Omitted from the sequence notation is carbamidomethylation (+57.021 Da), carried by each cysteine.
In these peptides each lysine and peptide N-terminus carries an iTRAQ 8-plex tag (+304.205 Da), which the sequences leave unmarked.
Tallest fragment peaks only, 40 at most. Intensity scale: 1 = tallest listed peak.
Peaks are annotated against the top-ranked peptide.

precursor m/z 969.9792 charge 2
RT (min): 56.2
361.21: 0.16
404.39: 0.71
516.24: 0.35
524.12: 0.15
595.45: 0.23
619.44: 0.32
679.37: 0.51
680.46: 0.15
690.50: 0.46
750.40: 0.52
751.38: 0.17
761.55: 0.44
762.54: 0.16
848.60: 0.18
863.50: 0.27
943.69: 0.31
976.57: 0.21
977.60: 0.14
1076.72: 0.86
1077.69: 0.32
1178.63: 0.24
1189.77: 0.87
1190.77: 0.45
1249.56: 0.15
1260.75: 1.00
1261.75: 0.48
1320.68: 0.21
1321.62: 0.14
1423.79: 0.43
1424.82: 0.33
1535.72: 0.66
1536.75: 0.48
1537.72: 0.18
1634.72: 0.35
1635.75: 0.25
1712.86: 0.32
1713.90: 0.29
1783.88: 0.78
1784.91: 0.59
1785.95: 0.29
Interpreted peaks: y4 = 516.24 | y5 +Y = 679.37 | y6 +A = 750.40 | y7 +L = 863.50 | y8 +L = 976.57 | y10 +SD = 1178.63 | y11 +A = 1249.56 | y12 +A = 1320.68 | y14 +SQ = 1535.72 | b1 +V = 404.39 | b3 +SQ = 619.44 | b4 +A = 690.50 | b5 +A = 761.55 | b6 +S = 848.60 | b8 +DL = 1076.72 | b9 +L = 1189.77 | b10 +A = 1260.75 | b11 +Y = 1423.79 | b13 +CE = 1712.86 | b14 +A = 1783.88 | y5 M+1 = 680.46 | y6 M+1 = 751.38 | b5 M+1 = 762.54 | y8 M+1 = 977.60 | b8 M+1 = 1077.69 | b9 M+1 = 1190.77 | b10 M+1 = 1261.75 | y12 M+1 = 1321.62 | b11 M+1 = 1424.82 | y14 M+1 = 1536.75 | b13 M+1 = 1713.90 | b14 M+1 = 1784.91
Rank 1: VSQAASDLLAYCEAH (firm, 99%)
Modified residues: only the fixed ones
Bonds covered: 12 of 14
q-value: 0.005
Neutral mass: 1937.944 Da
Cleavage: one end was not made by the enzyme
Residues the ladder does not order: S2-Q3, C12-E13

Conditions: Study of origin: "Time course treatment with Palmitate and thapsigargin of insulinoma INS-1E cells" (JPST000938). The sample was taken from Rattus rattus. Recorded for this sample: material: INS-1E insulinoma cells; strain: INS-1E. Peptides were generated by digestion with trypsin. Instrument and fragmentation method: LTQ Orbitrap Velos, CID. Fragments were measured at unit resolution, so match them within 0.5 m/z.